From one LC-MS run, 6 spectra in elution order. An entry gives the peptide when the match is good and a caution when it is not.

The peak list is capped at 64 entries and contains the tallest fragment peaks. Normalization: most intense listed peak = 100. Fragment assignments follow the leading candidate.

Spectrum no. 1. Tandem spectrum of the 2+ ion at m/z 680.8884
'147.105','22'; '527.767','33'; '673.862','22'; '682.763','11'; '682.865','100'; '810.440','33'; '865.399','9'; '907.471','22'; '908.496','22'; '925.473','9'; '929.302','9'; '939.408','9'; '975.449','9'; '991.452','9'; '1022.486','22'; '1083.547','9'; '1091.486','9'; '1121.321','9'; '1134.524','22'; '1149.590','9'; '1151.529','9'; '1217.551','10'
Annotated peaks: no ion series assigned
Match: no reliable match

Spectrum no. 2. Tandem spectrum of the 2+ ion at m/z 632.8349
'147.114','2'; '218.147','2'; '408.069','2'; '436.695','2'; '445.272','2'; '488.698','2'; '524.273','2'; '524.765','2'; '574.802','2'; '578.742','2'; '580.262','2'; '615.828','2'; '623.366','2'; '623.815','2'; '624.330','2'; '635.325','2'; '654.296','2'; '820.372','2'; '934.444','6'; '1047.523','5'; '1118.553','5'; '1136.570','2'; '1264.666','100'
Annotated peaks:
y1 +K 147.114
y2 +A 218.147
y4 +NL 445.272
b9 934.444
b10 +L 1047.523
b10(2+) 524.273
b11 +A 1118.553
precursor-NH3(2+) 624.330
precursor 1264.666
Match: RFVTGGSDNLAK (fair)

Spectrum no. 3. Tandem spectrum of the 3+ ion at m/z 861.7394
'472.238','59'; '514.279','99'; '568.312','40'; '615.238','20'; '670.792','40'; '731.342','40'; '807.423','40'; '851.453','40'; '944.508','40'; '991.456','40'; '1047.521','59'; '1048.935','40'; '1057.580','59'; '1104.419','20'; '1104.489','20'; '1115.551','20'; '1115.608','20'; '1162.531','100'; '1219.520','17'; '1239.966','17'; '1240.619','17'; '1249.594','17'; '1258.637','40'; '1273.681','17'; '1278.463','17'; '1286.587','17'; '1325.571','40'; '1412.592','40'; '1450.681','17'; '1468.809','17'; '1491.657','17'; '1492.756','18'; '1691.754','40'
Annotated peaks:
y4 514.279
y10 1162.531
y11 +Y 1325.571
y12 +S 1412.592
b10 1057.580
b12 +NS 1258.637
b5-H2O 472.238
b12-H2O 1240.619
Match: TSTTVKNPDINSYDGPYDTPQNR (tentative)

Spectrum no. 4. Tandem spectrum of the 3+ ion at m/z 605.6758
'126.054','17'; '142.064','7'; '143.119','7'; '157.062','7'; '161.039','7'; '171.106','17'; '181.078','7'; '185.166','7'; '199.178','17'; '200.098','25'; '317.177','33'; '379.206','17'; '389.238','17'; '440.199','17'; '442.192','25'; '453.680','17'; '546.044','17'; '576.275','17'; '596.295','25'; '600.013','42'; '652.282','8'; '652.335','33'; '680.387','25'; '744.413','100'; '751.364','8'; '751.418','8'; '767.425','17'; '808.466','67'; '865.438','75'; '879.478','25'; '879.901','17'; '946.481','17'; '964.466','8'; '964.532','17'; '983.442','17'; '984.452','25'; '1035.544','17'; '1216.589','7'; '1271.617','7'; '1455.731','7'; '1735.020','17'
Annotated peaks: no ion series assigned
Match: none found

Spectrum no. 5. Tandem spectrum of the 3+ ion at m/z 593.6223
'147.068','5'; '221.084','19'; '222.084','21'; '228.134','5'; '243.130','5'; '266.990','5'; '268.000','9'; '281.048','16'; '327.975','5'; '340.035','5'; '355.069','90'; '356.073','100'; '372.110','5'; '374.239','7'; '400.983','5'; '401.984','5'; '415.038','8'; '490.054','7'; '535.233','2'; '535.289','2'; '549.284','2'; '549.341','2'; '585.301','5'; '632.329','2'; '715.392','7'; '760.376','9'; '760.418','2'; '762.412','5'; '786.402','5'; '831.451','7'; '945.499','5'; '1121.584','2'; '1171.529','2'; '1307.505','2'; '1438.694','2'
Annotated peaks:
y3 +INK 374.239
y5 +EE 632.329
y6 +Q 760.376
b2 +EL 243.130
Match: ELNSTEMLTQEEINK (fair)

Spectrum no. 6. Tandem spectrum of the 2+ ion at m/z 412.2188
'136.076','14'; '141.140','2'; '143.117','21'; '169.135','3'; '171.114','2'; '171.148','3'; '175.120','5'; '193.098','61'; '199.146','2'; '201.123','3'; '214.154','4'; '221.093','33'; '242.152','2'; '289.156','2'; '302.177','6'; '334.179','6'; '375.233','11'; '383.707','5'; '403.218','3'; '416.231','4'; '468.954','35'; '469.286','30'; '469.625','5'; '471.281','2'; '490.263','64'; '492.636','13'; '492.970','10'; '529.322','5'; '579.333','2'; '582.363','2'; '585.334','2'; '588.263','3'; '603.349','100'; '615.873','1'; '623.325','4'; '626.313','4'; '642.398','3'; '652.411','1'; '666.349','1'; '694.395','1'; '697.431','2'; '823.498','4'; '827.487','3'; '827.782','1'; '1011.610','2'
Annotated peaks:
y1 +R 175.120
y3 +SL 375.233
y4 +D 490.263
y5 +L 603.349
y5(2+) 302.177
y6(2+) +Y 383.707
b2 +GY 221.093
b3 +L 334.179
y5-H2O 585.334
a2 193.098
precursor-H2O(2+) 403.218
int(SL) 201.123
immonium Y 136.076
Match: GYLDSLR (fair)

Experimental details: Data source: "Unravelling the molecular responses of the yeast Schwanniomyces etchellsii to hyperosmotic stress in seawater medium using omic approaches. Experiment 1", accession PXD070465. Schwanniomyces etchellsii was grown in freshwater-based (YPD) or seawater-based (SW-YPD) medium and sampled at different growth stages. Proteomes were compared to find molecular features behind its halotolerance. Proteins were proteolysed with trypsin. The instrument used was TripleTOF 6600+.